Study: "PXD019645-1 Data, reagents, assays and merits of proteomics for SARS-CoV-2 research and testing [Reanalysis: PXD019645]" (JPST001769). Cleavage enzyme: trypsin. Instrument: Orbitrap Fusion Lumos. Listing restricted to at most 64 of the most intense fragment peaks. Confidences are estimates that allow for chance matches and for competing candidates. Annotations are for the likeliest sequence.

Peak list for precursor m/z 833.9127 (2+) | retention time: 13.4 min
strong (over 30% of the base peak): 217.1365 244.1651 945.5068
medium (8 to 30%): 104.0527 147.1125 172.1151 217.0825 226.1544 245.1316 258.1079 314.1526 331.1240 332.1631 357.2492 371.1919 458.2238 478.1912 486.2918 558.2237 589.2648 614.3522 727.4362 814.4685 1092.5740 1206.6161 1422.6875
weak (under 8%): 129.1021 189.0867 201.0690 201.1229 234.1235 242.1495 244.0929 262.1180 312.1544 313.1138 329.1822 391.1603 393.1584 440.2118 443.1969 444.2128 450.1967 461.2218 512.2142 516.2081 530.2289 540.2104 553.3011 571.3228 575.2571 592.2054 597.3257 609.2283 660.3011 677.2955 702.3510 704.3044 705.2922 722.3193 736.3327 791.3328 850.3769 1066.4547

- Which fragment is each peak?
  [(147.1125, "y1"), (244.1651, "y2"), (357.2492, "y3"), (486.2918, "y4"), (614.3522, "y5"), (727.4362, "y6"), (814.4685, "y7"), (945.5068, "y8"), (1092.5740, "y9"), (1206.6161, "y10"), (1422.6875, "y12"), (245.1316, "b2"), (332.1631, "b3"), (722.3193, "b6"), (129.1021, "y1-H2O"), (226.1544, "y2-H2O"), (597.3257, "y5-NH3"), (314.1526, "b3-H2O"), (443.1969, "b4-H2O"), (558.2237, "b5-NH3"), (704.3044, "b6-H2O"), (705.2922, "b6-NH3"), (217.1365, "a2"), (189.0867, "int SE-CO"), (201.1229, "int LS"), (217.0825, "int SE"), (234.1235, "int NF-CO"), (242.1495, "int LQ"), (244.0929, "int EN"), (258.1079, "int QE"), (262.1180, "int NF"), (313.1138, "int SEN-H2O"), (329.1822, "int SLQ"), (331.1240, "int SEN"), (371.1919, "int LQE"), (391.1603, "int ENF"), (393.1584, "int NFM"), (458.2238, "int SLQE"), (478.1912, "int SENF"), (104.0527, "imm M")]

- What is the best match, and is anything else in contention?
  MLSENFMSLQEIPK
Confidence in the match: 99%
Not ruled out: none in contention

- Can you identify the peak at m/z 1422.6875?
  m/z 1422.6875 = y12; the last 12 residues (SENFMSLQEIPK), charge 1+.